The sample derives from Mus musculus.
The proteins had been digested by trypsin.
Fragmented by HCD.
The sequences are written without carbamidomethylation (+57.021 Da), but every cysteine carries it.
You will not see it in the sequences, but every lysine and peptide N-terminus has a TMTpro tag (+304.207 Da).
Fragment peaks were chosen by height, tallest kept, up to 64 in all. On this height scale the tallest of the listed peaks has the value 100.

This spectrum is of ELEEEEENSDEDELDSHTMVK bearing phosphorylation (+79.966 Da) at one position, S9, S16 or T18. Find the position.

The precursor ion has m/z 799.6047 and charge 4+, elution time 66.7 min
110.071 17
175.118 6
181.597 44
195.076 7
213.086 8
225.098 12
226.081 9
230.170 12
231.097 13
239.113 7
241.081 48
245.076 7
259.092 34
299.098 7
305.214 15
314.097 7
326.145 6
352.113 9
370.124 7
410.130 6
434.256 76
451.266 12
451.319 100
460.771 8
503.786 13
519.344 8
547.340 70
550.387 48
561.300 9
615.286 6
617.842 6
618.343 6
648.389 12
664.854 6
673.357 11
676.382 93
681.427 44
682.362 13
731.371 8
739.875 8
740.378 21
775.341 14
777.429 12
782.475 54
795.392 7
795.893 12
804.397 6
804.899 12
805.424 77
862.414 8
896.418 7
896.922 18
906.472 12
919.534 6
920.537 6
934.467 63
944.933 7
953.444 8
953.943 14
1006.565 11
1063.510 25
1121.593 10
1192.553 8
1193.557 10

The fragment evidence, y6++ at 503.786, y9++ at 682.362 and y6 at 1006.565, agrees with S9 but not with S16. y6++ at 503.786, y9++ at 682.362 and y4 at 782.475 will fit S9 but will not fit T18. Modified at S9: ELEEEEENS[Phospho]DEDELDSHTMVK.

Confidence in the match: secure
Ion assignments: 451.319 is y1, 676.382 is b3, 805.424 is b4, 434.256 is b1, 547.340 is b2, 934.467 is b5, 782.475 is y4, 550.387 is y2, 241.081 is int(EE-H2O), 681.427 is y3, 259.092 is int(EE), 1063.510 is b6, 110.071 is immonium H, 305.214 is tag ion, 953.943 is y14-H3PO4++ isotope, 682.362 is y9++, 503.786 is y6++, 231.097 is int(EE-CO), 906.472 is a5, 777.429 is a4, 225.098 is int(SH), 648.389 is a3, 804.899 is y11++ isotope, 795.893 is y11-H2O++ isotope, 451.266 is y5-H2O++, 1006.565 is y6, 673.357 is y9-H2O++, 1121.593 is y7, 1193.557 is b7 isotope, 561.300 is y7++, 953.444 is y14-H3PO4++, 519.344 is a2, 1192.553 is b7, 739.875 is y10++, 795.392 is y11-H2O++, 245.076 is int(DE), 896.418 is y13-H3PO4++, 239.113 is int(HT), 804.397 is y11++, 920.537 is y5 isotope, 919.534 is y5, 326.145 is int(SHT), 618.343 is y8++ isotope, 617.842 is y8++